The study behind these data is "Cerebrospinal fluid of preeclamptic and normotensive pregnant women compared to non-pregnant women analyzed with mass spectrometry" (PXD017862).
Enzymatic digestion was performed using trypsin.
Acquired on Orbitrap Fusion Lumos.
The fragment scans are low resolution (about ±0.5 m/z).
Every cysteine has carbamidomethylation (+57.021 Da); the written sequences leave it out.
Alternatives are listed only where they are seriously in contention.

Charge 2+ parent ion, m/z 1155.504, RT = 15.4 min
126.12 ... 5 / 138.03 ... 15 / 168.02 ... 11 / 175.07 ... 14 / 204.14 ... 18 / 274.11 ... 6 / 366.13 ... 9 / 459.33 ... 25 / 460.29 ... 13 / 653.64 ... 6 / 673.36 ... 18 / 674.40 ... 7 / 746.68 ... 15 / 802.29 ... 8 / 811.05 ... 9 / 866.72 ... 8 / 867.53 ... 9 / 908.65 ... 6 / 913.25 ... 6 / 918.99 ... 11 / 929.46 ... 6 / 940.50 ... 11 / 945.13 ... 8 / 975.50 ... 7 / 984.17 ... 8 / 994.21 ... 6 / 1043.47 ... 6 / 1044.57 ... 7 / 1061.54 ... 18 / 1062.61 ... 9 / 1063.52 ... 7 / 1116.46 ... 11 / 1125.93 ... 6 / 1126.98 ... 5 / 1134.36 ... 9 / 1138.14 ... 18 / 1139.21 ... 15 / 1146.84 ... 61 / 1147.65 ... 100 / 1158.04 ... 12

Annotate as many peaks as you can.
175.07 y1; 459.33 y3; 673.36 y5; 674.40 y5 iso1; 802.29 b7-17 or y6; 811.05 y14^2+; 918.99 y16^2+; 1043.47 y9-18; 1044.57 y9-17; 1061.54 y9; 1062.61 y9 iso1; 1116.46 b10-18; 1134.36 b10; 1146.84 p-18^2+

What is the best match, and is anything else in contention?
SQEESEEGEEDATSEVDKRR, 99%